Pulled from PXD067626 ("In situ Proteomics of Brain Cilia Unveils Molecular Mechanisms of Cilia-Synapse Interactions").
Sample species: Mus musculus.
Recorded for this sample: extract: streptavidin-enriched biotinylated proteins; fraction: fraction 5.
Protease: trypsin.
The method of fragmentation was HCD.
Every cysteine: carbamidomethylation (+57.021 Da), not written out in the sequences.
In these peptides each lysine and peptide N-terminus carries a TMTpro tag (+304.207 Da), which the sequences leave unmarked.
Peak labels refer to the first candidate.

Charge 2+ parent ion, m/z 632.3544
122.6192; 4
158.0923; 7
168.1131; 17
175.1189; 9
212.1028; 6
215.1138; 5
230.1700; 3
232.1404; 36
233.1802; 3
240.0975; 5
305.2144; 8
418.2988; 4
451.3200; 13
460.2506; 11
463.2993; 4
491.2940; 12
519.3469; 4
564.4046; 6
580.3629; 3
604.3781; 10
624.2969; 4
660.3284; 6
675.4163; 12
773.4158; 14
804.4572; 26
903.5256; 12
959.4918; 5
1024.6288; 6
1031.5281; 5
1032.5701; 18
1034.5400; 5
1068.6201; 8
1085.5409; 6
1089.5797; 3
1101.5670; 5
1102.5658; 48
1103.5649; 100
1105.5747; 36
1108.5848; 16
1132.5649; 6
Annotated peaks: 175.1189 = y1 +R, 232.1404 = y2 +G, 460.2506 = y4 +VE, 660.3284 = y6 +AE, 773.4158 = y7 +L, 491.2940 = b1 +W, 604.3781 = b2 +L, 675.4163 = b3 +A, 804.4572 = b4 +E, 903.5256 = b5 +V, 1032.5701 = b6 +E, 1089.5797 = b7 +G, 158.0923 = y1-NH3, 215.1138 = y2-NH3, 463.2993 = a1, 305.2144 = whole tag
Candidate: WLAEVEGR
Match probability: 0.99
Not ruled out: none
Theoretical neutral mass: 1262.6944 Da | Bonds covered: 7 of 7 | Protein match: Formin-binding protein 1 (Fnbp1, Q80TY0) | Neutral mass: 1262.694 Da | Specificity: one end was not made by the enzyme